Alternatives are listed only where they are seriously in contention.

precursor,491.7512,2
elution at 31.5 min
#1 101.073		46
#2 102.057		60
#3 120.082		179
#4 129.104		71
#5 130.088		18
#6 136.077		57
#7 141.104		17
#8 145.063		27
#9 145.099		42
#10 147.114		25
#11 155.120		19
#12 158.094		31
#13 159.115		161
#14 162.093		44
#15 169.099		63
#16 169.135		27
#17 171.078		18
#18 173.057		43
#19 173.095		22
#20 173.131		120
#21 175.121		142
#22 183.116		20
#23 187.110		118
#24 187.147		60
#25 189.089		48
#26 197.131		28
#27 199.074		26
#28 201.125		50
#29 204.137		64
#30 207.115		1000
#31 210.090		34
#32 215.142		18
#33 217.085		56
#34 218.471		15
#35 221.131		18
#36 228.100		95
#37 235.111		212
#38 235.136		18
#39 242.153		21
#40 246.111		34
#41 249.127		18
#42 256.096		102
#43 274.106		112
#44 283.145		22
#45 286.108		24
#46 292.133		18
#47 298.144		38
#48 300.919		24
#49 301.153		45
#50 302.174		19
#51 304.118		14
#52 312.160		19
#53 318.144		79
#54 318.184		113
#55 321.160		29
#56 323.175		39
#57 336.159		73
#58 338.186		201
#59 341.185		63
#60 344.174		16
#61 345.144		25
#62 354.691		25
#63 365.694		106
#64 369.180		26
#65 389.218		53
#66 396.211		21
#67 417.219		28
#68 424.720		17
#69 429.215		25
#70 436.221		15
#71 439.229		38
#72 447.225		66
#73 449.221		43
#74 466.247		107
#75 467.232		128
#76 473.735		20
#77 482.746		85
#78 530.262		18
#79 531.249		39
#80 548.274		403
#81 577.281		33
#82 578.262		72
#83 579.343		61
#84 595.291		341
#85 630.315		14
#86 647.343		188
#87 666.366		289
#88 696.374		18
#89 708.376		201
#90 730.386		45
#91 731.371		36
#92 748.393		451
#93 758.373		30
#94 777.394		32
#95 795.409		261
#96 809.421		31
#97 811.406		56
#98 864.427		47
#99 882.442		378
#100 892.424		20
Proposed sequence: SFTVTENGK
Probability correct: 99%
Other contenders: none
PTMs: none
Monoisotopic mass: 981.4767 Da
Error: +11.3 ppm
Intensity explained: 47%
Cleavages seen: 7 of 8
Order taken from the database: S1-F2
Fragment matches:
mz,ion
147.11,y1
204.14,y2
318.18,y3
447.23,y4
548.27,y5
647.34,y6
748.39,y7
235.11,b2
336.16,b3
129.10,y1-H2O
130.09,y1-NH3
187.11,y2-NH3
301.15,y3-NH3
429.22,y4-H2O
530.26,y5-H2O
531.25,y5-NH3
630.32,y6-NH3
730.39,y7-H2O
731.37,y7-NH3
365.69,y7-H2O++
439.23,y8-H2O++
417.22,b4-H2O
207.12,a2
482.75,prec-H2O++
173.13,internal TV-CO
183.12,internal TV-H2O
201.13,internal TV
221.13,internal FT-CO
249.13,internal FT
302.17,internal TVT
345.14,internal TEN
102.06,E immonium
120.08,F immonium
Apparently also in the isolation window: DGTLQEYR [z=2] - b2 173.06, y1 175.12, b3 274.11, y2 338.19, y3 467.23, y4 595.29, y5 708.38, y6 809.42

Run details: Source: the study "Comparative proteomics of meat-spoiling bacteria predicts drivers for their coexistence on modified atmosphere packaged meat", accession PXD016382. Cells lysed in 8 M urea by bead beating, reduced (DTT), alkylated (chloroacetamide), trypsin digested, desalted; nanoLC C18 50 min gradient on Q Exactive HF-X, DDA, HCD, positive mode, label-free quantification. Sample conditions: material: bacterial cells; medium: meat simulation medium; time: exponential growth phase. For digestion, trypsin was used. The instrument was Q Exactive HF-X, and the fragmentation method was HCD.